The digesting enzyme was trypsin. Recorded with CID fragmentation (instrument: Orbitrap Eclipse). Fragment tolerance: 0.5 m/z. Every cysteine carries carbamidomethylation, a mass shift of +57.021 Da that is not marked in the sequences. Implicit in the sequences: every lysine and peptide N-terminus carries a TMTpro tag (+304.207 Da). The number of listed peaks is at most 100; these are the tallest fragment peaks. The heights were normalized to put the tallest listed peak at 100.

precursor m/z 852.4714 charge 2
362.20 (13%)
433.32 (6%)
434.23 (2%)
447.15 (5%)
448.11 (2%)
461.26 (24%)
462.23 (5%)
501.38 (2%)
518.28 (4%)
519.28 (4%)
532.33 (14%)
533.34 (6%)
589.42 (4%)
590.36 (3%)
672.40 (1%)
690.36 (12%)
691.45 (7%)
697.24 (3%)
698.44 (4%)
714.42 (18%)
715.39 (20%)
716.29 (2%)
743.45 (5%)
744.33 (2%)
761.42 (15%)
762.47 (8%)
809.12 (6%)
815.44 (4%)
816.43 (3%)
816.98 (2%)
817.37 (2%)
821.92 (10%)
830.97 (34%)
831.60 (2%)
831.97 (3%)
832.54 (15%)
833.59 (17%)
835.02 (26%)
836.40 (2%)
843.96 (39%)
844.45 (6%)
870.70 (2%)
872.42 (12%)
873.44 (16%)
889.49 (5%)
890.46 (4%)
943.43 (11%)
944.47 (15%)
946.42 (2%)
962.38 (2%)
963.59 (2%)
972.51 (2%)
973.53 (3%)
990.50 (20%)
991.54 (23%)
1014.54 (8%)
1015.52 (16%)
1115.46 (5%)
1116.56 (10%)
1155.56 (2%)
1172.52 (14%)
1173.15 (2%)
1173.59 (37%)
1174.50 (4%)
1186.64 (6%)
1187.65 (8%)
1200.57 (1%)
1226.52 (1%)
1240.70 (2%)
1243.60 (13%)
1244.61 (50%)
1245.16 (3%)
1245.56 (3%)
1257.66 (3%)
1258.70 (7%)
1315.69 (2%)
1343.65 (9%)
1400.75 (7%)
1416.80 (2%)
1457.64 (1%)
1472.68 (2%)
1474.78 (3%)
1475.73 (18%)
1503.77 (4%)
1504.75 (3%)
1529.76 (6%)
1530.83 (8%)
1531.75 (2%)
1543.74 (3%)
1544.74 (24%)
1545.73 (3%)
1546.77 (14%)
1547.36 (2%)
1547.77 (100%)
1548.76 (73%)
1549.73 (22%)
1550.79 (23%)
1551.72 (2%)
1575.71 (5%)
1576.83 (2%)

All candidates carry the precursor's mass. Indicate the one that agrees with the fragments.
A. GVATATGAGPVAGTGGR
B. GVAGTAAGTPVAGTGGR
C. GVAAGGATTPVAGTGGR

The peptide is GVAGTAAGTPVAGTGGR (B). Ion types: b and y; matched: 13 for A, 23 for B and 15 for C.

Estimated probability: 0.99
Interpreted peaks: 362.20 b1, 433.32 a2, 447.15 y5, 448.11 y5 iso1, 461.26 b2, 462.23 b2 iso1, 518.28 y6, 532.33 b3, 533.34 b3 iso1, 589.42 b4, 672.40 b5-H2O, 690.36 b5, 691.45 b5 iso1, 697.24 y8-NH3, 714.42 y8, 743.45 b6-H2O, 744.33 b6-H2O iso1, 761.42 b6, 762.47 b6 iso1, 815.44 y9, 832.54 b7, 872.42 y10, 889.49 b8, 943.43 y11, 972.51 b9-H2O, 990.50 b9, 1014.54 y12, 1115.46 y13, 1155.56 y14-NH3, 1172.52 y14, 1186.64 b11, 1243.60 y15, 1257.66 b12, 1472.68 b15, 1529.76 b16